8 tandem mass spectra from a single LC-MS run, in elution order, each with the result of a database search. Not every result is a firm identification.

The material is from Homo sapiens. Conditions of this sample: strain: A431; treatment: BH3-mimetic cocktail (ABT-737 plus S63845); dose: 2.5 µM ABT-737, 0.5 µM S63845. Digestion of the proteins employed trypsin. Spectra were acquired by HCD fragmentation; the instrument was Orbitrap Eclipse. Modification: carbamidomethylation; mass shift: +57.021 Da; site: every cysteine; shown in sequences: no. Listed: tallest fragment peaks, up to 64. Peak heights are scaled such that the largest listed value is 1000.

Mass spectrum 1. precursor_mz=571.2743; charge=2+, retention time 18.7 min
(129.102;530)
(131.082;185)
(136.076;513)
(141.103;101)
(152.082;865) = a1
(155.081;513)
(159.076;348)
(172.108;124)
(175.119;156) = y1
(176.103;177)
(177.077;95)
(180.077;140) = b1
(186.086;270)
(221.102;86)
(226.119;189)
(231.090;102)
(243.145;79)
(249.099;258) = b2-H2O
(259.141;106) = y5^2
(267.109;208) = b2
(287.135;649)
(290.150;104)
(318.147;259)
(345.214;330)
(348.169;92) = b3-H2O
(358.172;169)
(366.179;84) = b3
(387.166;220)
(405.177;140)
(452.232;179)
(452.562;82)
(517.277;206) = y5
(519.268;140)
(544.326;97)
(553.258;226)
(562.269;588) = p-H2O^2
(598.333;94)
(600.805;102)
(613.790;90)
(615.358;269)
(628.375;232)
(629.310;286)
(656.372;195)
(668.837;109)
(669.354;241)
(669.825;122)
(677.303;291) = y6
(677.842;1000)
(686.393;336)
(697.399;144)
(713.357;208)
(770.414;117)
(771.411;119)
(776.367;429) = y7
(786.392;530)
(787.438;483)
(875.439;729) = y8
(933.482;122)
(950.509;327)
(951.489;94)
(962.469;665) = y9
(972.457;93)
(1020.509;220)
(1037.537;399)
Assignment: [+42.0106]-HSVVCPASSR (prob. 0.80)

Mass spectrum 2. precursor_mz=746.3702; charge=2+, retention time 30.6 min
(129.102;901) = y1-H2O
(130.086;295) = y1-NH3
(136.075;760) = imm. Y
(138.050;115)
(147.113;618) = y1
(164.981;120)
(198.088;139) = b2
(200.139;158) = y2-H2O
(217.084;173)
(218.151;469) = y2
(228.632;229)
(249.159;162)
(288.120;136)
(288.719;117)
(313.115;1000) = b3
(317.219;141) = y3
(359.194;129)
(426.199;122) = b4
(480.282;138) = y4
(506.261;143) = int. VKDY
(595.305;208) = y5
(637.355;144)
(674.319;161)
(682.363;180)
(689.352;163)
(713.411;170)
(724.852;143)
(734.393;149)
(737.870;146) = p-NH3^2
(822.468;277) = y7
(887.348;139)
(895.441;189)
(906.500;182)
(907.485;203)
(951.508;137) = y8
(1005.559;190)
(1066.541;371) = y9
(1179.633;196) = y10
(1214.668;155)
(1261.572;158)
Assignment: [+26.0157]-NGDLDEVKDYVAK (prob. 0.85)
Explained intensity: 64%
Source protein: Myotrophin (MTPN, P58546)
Protein positions: 12-24

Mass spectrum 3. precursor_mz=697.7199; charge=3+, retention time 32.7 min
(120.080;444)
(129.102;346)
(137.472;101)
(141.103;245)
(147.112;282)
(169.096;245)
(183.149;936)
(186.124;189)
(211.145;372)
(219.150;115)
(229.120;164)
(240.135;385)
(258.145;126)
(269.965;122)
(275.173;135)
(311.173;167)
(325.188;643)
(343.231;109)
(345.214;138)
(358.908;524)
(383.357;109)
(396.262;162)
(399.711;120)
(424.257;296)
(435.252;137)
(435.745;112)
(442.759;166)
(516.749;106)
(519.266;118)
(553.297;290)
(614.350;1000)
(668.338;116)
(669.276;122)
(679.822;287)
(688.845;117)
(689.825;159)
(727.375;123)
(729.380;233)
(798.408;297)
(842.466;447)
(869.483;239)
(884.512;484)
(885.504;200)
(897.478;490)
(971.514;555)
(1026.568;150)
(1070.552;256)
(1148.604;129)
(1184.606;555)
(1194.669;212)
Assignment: unknown

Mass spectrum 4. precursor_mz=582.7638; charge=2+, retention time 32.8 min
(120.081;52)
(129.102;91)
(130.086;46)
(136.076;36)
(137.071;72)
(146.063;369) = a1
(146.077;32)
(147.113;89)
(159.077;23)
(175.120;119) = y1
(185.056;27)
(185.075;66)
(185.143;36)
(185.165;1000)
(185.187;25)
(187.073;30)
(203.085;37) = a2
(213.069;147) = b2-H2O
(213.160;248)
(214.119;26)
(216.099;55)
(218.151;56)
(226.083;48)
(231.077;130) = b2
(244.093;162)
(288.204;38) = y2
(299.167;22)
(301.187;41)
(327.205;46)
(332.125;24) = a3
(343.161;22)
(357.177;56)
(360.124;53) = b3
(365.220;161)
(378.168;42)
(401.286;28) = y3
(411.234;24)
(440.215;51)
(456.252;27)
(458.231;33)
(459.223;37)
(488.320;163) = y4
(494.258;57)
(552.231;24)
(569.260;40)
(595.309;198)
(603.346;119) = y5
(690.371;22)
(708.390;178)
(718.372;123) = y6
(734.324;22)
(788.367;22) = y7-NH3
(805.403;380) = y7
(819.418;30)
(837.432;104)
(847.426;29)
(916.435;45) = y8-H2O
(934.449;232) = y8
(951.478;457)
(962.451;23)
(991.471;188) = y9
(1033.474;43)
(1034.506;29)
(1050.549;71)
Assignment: [+42.0106]-MGESDDSILR (prob. 0.85)
Formula: C46H77N13O20S
Explained intensity: 35%
Source protein: Small ribosomal subunit protein eS21 (RPS21, P63220)
Protein positions: 62-71

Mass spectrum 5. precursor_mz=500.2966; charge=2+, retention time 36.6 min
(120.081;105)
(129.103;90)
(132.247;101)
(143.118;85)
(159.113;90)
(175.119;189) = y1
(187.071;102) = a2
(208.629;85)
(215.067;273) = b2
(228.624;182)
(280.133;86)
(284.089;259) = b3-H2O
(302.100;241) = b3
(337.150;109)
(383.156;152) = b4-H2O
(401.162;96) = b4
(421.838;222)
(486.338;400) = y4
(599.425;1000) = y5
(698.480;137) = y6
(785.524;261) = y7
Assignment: [+42.0106]-GDSVIVVLR (prob. 0.90)
Formula: C44H78N12O14
Explained intensity: 73%
Source protein: Small nuclear ribonucleoprotein Sm D2 (SNRPD2, P62316)
Protein positions: 103-111

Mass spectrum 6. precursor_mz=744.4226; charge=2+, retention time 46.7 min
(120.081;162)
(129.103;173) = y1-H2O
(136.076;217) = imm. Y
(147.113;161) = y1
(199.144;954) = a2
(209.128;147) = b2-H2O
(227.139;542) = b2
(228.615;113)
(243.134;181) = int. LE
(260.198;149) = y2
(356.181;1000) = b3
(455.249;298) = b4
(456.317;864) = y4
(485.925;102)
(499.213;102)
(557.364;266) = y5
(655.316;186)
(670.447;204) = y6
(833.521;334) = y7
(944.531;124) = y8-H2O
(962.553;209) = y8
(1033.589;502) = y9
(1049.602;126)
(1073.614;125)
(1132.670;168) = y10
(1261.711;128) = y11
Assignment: [+42.0106]-ALEVAEYLTPVLK (prob. 0.85)
Formula: C70H114N14O21
Explained intensity: 88%
Source protein: Ubiquitin-like-conjugating enzyme ATG3 (ATG3, Q9NT62)
Protein positions: 12-24

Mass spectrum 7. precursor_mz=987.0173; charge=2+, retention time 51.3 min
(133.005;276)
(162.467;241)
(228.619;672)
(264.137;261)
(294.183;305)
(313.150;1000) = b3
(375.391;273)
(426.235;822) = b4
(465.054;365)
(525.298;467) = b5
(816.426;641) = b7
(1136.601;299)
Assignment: [+42.0106]-AQALVQYLEEPLTQVAAS (prob. 0.40)

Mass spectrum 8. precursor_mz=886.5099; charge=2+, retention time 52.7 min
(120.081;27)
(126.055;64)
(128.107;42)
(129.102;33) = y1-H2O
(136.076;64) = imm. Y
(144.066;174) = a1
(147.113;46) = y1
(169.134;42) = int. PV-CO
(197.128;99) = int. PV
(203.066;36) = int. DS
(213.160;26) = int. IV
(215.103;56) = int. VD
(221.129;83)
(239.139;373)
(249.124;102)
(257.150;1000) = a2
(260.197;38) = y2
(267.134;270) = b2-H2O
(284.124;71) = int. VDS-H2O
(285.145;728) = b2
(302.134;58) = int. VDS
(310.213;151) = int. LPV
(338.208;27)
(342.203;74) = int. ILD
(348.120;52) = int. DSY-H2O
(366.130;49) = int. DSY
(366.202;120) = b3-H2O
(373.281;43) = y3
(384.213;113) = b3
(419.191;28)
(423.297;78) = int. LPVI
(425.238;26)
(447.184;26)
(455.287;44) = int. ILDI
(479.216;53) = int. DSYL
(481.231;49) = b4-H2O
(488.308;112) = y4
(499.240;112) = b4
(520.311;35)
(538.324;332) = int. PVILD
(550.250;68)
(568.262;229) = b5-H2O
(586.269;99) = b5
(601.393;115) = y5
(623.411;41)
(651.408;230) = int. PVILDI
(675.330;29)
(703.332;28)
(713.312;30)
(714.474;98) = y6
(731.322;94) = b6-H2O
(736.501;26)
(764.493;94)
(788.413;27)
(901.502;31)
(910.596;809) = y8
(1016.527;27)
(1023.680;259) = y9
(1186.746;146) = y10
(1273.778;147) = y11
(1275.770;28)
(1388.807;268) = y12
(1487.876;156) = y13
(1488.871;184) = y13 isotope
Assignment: [+42.0106]-EIVDSYLPVILDIIK (prob. 0.60)